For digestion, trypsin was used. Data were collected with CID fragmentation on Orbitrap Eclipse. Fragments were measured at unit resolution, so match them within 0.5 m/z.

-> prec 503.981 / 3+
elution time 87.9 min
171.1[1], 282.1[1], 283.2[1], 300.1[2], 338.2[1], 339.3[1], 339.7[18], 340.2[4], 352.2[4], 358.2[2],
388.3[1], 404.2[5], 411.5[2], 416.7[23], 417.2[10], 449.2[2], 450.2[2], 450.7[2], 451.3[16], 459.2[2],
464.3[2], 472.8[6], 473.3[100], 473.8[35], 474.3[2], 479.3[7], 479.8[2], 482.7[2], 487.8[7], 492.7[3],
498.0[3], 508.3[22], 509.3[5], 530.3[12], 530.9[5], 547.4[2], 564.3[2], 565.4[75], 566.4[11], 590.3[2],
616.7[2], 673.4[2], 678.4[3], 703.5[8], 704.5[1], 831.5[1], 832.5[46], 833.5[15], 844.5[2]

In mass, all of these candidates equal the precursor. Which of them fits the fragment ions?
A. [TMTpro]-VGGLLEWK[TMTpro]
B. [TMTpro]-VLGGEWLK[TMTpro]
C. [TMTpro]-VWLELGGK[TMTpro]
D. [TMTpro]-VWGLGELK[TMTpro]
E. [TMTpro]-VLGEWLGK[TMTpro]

(C)
Ion types: b and y; matched: 2 for A, 4 for B, 10 for C, 5 for D and 4 for E.

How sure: very high
Annotated peaks:
y(1): 451.3
y(2): 508.3
y(3): 565.4
y(4): 678.4
y(4)²⁺: 339.7
b(2): 590.3
b(3): 703.5
b(4): 832.5
b(4)²⁺: 416.7
b(5)²⁺: 473.3
b(7)²⁺: 530.3
y(3)-H2O: 547.4
precursor-H2O³⁺: 498.0
y(2) 13C: 509.3
y(3) 13C: 566.4
b(3) 13C: 704.5
b(4) 13C: 833.5